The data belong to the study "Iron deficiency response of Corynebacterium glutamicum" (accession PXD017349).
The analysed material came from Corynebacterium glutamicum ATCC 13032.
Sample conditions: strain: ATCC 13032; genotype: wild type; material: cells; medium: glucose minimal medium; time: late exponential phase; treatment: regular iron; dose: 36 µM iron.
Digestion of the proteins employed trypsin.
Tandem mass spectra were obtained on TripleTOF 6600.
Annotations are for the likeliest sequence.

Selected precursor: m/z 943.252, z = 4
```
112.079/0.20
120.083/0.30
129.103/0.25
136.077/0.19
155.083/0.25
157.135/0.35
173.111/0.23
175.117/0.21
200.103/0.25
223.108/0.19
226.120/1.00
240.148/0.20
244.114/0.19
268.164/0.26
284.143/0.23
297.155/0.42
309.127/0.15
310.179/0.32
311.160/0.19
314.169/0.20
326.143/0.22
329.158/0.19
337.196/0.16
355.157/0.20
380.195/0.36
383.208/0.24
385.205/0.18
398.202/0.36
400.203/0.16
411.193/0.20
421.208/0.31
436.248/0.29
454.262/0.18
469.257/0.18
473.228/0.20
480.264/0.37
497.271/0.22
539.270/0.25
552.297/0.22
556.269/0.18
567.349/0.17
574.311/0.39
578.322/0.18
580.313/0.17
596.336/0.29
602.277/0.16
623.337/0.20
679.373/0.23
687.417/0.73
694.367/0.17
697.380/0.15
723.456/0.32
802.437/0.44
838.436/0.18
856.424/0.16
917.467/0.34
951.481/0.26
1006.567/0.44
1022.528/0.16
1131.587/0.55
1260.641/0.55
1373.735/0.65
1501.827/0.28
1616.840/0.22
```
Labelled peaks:
687.42 → y6
1373.74 → y12
1131.59 → y10
1260.64 → y11
802.44 → y7
297.16 → internal PQA
398.20 → internal PQAT
917.47 → y8
120.08 → immonium F
596.34 → internal PQATVV
1501.83 → y13
326.14 → internal PNN
497.27 → internal PQATV
1616.84 → y14
175.12 → y1
Best candidate: VLPQATVVTPNNFEATTLSGLDKLETIDDLKEAAR
Est. probability: 0.90
Intensity explained: 33% | From protein: pyridoxal kinase (Cgl3079, Q8NL70) | Species: Corynebacterium glutamicum | Measured neutral mass: 3768.979 Da